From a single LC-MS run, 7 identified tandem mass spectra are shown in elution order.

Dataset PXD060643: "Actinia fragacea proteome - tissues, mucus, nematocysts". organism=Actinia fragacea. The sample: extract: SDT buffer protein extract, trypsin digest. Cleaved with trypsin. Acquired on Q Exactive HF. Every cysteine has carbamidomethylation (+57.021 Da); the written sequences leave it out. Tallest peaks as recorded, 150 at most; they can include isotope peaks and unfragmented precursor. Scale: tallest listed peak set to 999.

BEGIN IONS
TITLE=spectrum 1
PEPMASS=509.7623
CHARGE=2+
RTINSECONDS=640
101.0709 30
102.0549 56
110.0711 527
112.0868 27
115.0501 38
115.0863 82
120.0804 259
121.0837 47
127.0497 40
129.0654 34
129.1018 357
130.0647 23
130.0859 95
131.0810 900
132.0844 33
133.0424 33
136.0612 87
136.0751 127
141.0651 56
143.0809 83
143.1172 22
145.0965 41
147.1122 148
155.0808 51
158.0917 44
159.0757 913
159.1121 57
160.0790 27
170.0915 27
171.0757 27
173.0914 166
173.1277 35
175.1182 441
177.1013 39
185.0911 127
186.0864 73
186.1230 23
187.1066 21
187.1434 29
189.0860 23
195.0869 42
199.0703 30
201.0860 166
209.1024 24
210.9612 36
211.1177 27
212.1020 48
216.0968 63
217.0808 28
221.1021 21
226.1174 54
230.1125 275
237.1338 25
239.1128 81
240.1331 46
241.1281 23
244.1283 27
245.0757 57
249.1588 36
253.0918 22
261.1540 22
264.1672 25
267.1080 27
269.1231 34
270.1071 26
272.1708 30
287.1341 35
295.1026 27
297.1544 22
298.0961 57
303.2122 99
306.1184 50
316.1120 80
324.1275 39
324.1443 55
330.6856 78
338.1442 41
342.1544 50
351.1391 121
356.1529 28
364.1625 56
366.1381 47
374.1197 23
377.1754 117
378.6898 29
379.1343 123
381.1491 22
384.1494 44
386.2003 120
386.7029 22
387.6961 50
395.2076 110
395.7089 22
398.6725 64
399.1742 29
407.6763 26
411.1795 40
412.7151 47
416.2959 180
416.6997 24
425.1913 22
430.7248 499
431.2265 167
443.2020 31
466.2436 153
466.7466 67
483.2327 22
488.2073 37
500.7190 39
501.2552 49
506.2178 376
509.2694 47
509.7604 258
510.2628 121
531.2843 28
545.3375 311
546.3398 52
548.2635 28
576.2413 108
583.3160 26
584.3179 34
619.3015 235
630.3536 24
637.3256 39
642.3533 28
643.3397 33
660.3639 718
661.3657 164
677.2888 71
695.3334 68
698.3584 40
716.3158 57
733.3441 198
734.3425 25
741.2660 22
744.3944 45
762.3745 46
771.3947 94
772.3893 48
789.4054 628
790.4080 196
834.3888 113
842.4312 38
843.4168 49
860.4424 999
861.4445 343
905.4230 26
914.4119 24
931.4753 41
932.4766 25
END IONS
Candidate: SAAEDELKR
Certainty: 0.99
Assigned peaks: 102.0549: immonium E, 112.0868: immonium R-NH3, 115.0863: internal AA-CO, 131.0810: a2, 132.0844: a2 13C, 141.0651: b2-H2O, 143.0809: internal AA, 158.0917: y1-NH3, 159.0757: b2, 160.0790: b2 13C, 173.0914: internal AE-CO, 175.1182: y1, 201.0860: internal AE, 212.1020: b3-H2O, 217.0808: internal ED-CO, 230.1125: b3, 245.0757: internal ED, 264.1672: y4-H2O++, 303.2122: y2, 316.1120: internal AED, 330.6856: y5++, 374.1197: internal EDE, 386.2003: y6-H2O++, 386.7029: y6-H2O++ 13C, 395.2076: y6++, 395.7089: y6++ 13C, 416.2959: y3, 430.7248: y7++, 431.2265: y7++ 13C, 466.2436: y8++, 466.7466: y8++ 13C, 509.7604: p++, 510.2628: p++ 13C, 545.3375: y4, 546.3398: y4 13C, 642.3533: y5-H2O, 643.3397: y5-NH3, 660.3639: y5, 661.3657: y5 13C, 771.3947: y6-H2O, 789.4054: y6, 790.4080: y6 13C, 842.4312: y7-H2O, 843.4168: y7-NH3, 860.4424: y7, 861.4445: y7 13C, 931.4753: y8, 932.4766: y8 13C

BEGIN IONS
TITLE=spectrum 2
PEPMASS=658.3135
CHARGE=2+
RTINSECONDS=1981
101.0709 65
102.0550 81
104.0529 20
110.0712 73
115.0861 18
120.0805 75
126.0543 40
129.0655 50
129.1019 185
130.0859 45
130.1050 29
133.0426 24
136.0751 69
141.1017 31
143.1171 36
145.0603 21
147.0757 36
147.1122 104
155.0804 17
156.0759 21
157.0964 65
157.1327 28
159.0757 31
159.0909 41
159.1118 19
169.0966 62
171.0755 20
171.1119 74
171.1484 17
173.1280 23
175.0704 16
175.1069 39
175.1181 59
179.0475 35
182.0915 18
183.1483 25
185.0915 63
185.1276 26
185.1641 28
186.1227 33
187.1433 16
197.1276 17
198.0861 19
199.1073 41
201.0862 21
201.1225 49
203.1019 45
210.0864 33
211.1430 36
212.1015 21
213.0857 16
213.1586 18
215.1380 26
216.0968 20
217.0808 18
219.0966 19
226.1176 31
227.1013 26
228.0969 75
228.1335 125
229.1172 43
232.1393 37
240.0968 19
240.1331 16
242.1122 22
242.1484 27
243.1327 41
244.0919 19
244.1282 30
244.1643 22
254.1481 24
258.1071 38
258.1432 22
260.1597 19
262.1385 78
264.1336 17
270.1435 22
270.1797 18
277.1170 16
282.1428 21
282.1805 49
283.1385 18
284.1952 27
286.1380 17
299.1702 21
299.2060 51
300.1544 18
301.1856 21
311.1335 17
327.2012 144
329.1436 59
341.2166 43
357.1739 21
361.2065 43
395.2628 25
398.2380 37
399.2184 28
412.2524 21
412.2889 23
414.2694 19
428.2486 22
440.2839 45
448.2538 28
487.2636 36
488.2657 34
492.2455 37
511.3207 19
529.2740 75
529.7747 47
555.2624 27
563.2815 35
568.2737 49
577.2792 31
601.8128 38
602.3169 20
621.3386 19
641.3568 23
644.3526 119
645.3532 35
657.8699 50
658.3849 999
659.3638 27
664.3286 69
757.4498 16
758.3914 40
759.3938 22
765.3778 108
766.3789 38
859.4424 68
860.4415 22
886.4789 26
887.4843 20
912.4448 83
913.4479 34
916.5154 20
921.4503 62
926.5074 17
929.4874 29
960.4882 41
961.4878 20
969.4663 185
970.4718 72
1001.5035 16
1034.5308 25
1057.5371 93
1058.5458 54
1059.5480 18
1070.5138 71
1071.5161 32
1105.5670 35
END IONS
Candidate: GSTTGFTTAMVDK
Certainty: 0.99
Assigned peaks: 104.0529: immonium M, 120.0805: immonium F, 129.1019: y1-H2O, 130.0859: y1-NH3, 130.1050: y1-H2O 13C, 145.0603: b2, 147.1122: y1, 228.0969: b3-H2O, 244.1282: y2-H2O, 262.1385: y2, 329.1436: b4-H2O, 361.2065: y3, 492.2455: y4, 563.2815: y5, 577.2792: y11-H2O++, 664.3286: y6, 765.3778: y7, 766.3789: y7 13C, 912.4448: y8, 913.4479: y8 13C, 969.4663: y9, 970.4718: y9 13C, 1070.5138: y10, 1071.5161: y10 13C

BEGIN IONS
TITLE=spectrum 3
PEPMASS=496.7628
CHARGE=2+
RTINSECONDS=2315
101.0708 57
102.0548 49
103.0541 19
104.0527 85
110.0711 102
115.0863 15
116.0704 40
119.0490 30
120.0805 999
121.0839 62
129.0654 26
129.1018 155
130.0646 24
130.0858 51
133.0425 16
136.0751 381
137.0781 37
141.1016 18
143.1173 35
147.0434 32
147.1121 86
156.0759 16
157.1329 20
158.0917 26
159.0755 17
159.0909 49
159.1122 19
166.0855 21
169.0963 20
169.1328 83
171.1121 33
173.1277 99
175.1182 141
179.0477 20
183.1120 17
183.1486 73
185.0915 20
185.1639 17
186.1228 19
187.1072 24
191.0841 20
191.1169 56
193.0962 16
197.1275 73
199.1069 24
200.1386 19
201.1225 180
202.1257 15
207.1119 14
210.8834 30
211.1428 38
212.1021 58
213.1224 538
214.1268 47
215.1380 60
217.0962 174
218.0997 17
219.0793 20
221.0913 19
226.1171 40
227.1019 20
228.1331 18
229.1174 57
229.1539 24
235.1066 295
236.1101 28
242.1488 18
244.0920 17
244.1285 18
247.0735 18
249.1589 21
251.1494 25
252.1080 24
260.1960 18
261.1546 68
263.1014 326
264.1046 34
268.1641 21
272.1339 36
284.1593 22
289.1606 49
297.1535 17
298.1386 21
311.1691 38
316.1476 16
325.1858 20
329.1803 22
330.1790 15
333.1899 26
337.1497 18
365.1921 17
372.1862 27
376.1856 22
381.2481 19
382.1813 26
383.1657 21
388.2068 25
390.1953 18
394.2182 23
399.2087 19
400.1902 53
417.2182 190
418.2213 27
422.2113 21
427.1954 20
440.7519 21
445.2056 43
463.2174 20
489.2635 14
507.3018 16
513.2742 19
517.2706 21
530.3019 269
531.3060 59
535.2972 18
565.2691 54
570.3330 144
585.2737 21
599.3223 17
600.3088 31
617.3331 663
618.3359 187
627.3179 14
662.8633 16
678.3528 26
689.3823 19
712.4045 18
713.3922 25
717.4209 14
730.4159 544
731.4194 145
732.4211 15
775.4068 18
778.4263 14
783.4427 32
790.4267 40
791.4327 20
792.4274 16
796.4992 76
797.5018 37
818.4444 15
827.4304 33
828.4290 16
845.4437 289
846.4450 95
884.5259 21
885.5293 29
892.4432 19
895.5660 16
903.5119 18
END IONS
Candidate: FDLSIQNR
Certainty: 0.99
Assigned peaks: 101.0708: immonium Q, 120.0805: immonium F, 121.0839: immonium F 13C, 158.0917: y1-NH3, 173.1277: internal LS-CO, 175.1182: y1, 183.1120: internal LS-H2O, 201.1225: internal LS, 202.1257: internal LS 13C, 229.1174: internal DL, 235.1066: a2, 236.1101: a2 13C, 242.1488: internal IQ, 263.1014: b2, 264.1046: b2 13C, 272.1339: y2-NH3, 289.1606: y2, 298.1386: internal DLS-H2O, 311.1691: internal SIQ-H2O, 316.1476: internal DLS, 329.1803: internal SIQ, 376.1856: b3, 399.2087: y3-H2O, 400.1902: y3-NH3, 417.2182: y3, 418.2213: y3 13C, 445.2056: b4-H2O, 463.2174: b4, 513.2742: y4-NH3, 530.3019: y4, 531.3060: y4 13C, 599.3223: y5-H2O, 600.3088: y5-NH3, 617.3331: y5, 618.3359: y5 13C, 712.4045: y6-H2O, 713.3922: y6-NH3, 730.4159: y6, 731.4194: y6 13C, 732.4211: y6 13C2, 827.4304: y7-H2O, 828.4290: y7-H2O 13C, 845.4437: y7, 846.4450: y7 13C

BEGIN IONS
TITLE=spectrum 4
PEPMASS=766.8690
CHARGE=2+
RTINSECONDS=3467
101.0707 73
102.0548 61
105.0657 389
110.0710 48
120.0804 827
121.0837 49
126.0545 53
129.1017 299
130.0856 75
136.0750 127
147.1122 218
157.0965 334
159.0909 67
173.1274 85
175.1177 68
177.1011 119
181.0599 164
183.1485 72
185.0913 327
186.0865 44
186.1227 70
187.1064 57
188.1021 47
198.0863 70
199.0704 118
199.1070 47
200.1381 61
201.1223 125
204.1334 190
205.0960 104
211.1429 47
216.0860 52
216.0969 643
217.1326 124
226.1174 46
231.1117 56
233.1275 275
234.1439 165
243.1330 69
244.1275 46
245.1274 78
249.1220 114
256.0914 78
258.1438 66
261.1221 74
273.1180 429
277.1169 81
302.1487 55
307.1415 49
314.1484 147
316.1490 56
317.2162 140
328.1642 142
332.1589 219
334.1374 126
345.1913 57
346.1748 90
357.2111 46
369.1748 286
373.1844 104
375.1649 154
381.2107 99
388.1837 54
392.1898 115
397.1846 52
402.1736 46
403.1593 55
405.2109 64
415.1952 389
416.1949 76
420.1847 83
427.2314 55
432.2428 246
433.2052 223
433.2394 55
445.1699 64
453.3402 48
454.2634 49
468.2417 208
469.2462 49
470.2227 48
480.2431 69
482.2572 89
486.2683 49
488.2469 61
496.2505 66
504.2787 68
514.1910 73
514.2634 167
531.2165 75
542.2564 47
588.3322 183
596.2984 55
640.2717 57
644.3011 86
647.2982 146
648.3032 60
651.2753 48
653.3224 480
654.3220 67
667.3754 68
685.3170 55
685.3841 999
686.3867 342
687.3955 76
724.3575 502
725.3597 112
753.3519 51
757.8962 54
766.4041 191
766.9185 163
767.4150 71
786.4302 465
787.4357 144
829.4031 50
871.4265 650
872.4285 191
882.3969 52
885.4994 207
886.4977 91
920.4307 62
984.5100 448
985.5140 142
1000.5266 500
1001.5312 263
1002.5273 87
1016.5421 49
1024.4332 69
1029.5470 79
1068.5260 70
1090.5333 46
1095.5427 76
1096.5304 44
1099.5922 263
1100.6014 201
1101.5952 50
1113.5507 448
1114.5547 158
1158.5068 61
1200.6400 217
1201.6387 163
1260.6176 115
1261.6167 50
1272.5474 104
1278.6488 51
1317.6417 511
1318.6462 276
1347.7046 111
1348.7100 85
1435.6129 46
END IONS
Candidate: SQGFELFAGQSFSK
Certainty: 0.99
Assigned peaks: 101.0707: immonium Q, 102.0548: immonium E, 120.0804: immonium F, 121.0837: immonium F 13C, 129.1017: y1-H2O, 130.0856: y1-NH3, 147.1122: y1, 188.1021: a2, 198.0863: b2-H2O, 199.0704: b2-NH3, 216.0969: b2, 234.1439: y2, 256.0914: b3-NH3, 273.1180: b3, 334.1374: internal GFE, 381.2107: y3, 392.1898: a4, 402.1736: b4-H2O, 403.1593: b4-NH3, 420.1847: b4, 468.2417: y4, 469.2462: y4 13C, 531.2165: b5-H2O, 596.2984: y5, 644.3011: b6-H2O, 653.3224: y6, 654.3220: y6 13C, 724.3575: y7, 725.3597: y7 13C, 871.4265: y8, 872.4285: y8 13C, 984.5100: y9, 985.5140: y9 13C, 1095.5427: y10-H2O, 1096.5304: y10-NH3, 1113.5507: y10, 1114.5547: y10 13C, 1260.6176: y11, 1261.6167: y11 13C, 1317.6417: y12, 1318.6462: y12 13C

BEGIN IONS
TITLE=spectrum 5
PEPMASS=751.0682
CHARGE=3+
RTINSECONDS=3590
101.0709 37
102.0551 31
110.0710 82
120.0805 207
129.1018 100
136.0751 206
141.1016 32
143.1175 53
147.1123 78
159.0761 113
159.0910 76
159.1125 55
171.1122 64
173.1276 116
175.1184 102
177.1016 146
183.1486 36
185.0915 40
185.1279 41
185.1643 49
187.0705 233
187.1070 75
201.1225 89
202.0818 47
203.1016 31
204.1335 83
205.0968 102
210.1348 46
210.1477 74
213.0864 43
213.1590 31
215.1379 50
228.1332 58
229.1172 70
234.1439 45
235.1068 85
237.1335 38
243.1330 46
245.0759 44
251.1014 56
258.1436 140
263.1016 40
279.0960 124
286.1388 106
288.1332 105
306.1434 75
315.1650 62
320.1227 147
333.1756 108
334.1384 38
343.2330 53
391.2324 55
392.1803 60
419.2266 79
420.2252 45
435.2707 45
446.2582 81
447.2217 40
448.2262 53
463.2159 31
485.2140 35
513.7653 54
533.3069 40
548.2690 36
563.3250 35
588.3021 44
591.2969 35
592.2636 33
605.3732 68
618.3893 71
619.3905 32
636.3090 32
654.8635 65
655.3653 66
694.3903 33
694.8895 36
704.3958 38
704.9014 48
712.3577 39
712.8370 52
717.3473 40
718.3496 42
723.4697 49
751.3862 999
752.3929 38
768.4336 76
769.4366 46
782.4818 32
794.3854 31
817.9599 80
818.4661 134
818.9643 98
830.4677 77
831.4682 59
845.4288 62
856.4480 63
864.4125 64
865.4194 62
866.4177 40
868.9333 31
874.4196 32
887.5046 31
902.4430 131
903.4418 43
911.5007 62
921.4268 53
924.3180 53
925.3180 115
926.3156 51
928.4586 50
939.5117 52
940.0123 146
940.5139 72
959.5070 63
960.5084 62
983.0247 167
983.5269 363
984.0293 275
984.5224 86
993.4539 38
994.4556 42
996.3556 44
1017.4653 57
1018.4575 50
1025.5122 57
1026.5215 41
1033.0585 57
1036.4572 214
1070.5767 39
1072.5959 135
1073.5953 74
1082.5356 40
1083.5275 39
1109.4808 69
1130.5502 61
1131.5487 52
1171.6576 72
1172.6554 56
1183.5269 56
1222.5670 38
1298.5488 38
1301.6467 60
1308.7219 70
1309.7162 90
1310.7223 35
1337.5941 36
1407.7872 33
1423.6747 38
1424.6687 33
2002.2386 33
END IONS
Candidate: DAVSGWGAVVHVIEPDKITTR isolated at M+1
Certainty: 0.99
Assigned peaks: 102.0551: immonium E, 110.0710: immonium H, 159.0761: a2, 159.0910: immonium W, 175.1184: y1, 187.0705: b2, 228.1332: internal GAV, 258.1436: a3, 286.1388: b3, 315.1650: internal AVSG, 343.2330: internal KIT, 435.2707: internal VVHV, 618.3893: y5, 619.3905: y5 13C, 654.8635: y11++, 655.3653: y11++ 13C, 704.3958: y12++, 704.9014: y12++ 13C, 817.9599: y15++, 818.4661: y15++ 13C, 818.9643: y15++ 13C2, 830.4677: y7, 831.4682: y7 13C, 939.5117: y17++, 940.0123: y17++ 13C, 940.5139: y17++ 13C2, 959.5070: y8, 960.5084: y8 13C, 983.0247: y18++, 983.5269: y18++ 13C, 984.0293: y18++ 13C2, 984.5224: y18++ 13C3, 1072.5959: y9, 1073.5953: y9 13C, 1171.6576: y10, 1172.6554: y10 13C, 1308.7219: y11, 1309.7162: y11 13C, 1310.7223: y11 13C2, 1407.7872: y12

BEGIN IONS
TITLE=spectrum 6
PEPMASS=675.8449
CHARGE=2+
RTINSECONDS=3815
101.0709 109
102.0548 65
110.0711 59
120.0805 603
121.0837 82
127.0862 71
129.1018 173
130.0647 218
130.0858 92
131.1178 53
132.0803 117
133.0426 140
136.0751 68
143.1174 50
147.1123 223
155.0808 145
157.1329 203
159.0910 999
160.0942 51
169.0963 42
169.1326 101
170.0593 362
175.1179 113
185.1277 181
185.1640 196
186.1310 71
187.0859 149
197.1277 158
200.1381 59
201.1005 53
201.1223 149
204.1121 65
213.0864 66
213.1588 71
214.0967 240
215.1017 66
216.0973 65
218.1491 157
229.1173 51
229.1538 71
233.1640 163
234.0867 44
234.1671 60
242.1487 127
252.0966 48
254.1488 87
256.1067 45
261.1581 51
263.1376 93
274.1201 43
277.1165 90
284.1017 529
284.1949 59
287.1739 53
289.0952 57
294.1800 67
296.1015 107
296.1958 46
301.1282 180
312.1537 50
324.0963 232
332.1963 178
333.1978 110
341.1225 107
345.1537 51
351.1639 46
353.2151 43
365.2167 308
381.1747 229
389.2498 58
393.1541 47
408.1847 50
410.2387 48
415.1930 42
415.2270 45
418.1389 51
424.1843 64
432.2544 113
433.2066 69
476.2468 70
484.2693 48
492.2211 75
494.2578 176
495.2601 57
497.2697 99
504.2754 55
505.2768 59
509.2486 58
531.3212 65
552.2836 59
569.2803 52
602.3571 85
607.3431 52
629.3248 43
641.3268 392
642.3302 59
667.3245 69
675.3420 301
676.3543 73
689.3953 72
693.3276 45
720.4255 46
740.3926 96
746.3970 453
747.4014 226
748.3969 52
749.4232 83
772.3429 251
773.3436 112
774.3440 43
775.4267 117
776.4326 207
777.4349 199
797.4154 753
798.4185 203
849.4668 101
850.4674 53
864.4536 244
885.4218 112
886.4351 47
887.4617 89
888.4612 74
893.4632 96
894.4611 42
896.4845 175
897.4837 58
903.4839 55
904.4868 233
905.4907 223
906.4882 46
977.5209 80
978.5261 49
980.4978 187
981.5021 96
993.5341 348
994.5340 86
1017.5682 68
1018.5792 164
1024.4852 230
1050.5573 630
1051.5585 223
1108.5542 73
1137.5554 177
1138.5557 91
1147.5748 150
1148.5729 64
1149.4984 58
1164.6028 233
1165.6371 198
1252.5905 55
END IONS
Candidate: WNGPVGVFEFAK
Certainty: 0.99
Assigned peaks: 102.0548: immonium E, 120.0805: immonium F, 121.0837: immonium F 13C, 127.0862: internal GP-CO, 129.1018: y1-H2O, 130.0858: y1-NH3, 147.1123: y1, 155.0808: internal GP, 159.0910: immonium W, 160.0942: immonium W 13C, 169.1326: internal PV-CO, 197.1277: internal PV, 200.1381: y2-H2O, 201.1223: y2-NH3, 218.1491: y2, 254.1488: internal GPV, 277.1165: internal FE, 284.1017: b2-NH3, 301.1282: b2, 341.1225: b3-NH3, 353.2151: internal PVGV, 365.2167: y3, 424.1843: internal FEF, 433.2066: internal GVFE, 476.2468: y4-H2O, 494.2578: y4, 495.2601: y4 13C, 497.2697: y9++, 629.3248: internal PVGVFE, 641.3268: y5, 642.3302: y5 13C, 667.3245: p-NH3++, 693.3276: b7-NH3, 740.3926: y6, 797.4154: y7, 798.4185: y7 13C, 896.4845: y8, 897.4837: y8 13C, 993.5341: y9, 994.5340: y9 13C, 1050.5573: y10, 1051.5585: y10 13C, 1147.5748: y11-NH3, 1148.5729: y11-NH3 13C, 1164.6028: y11

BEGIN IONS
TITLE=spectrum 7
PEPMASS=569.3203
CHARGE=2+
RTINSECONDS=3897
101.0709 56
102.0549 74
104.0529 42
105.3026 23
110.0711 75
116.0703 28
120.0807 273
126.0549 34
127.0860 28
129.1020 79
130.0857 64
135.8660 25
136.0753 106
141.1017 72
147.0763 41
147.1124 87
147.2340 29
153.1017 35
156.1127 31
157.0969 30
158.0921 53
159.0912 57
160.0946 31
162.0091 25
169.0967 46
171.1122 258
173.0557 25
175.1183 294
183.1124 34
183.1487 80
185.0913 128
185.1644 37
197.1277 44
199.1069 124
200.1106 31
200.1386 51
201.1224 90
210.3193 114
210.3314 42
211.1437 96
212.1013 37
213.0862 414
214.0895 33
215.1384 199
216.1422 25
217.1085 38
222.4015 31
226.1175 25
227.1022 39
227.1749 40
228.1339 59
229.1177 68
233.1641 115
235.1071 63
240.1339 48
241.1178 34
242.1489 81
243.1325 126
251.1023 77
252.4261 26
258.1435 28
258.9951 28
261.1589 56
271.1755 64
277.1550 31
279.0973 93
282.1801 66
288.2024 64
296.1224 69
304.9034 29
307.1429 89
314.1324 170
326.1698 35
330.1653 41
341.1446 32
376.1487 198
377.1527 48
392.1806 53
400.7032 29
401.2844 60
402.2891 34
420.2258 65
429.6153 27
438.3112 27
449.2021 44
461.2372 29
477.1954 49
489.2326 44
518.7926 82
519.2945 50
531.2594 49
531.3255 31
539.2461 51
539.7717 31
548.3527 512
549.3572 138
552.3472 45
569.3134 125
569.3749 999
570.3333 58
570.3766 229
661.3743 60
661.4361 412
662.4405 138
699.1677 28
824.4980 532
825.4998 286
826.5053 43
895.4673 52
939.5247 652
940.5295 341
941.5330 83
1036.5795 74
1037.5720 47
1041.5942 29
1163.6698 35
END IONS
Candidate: TPDYIFLLR
Certainty: 0.99
Assigned peaks: 120.0807: immonium F, 136.0753: immonium Y, 158.0921: y1-NH3, 171.1122: a2, 175.1183: y1, 185.0913: internal PD-CO, 199.1069: b2, 200.1106: b2 13C, 213.0862: internal PD, 214.0895: internal PD 13C, 227.1749: internal LL, 233.1641: internal IF-CO, 251.1023: internal DY-CO, 261.1589: internal IF, 271.1755: y2-NH3, 277.1550: internal YI, 279.0973: internal DY, 288.2024: y2, 296.1224: b3-H2O, 314.1324: b3, 376.1487: internal PDY, 377.1527: internal PDY 13C, 392.1806: internal DYI, 401.2844: y3, 402.2891: y3 13C, 449.2021: a4, 477.1954: b4, 489.2326: internal PDYI, 518.7926: y8++, 519.2945: y8++ 13C, 531.3255: y4-NH3, 539.2461: internal DYIF, 548.3527: y4, 549.3572: y4 13C, 569.3134: p++, 661.4361: y5, 662.4405: y5 13C, 824.4980: y6, 825.4998: y6 13C, 826.5053: y6 13C2, 939.5247: y7, 940.5295: y7 13C, 941.5330: y7 13C2, 1036.5795: y8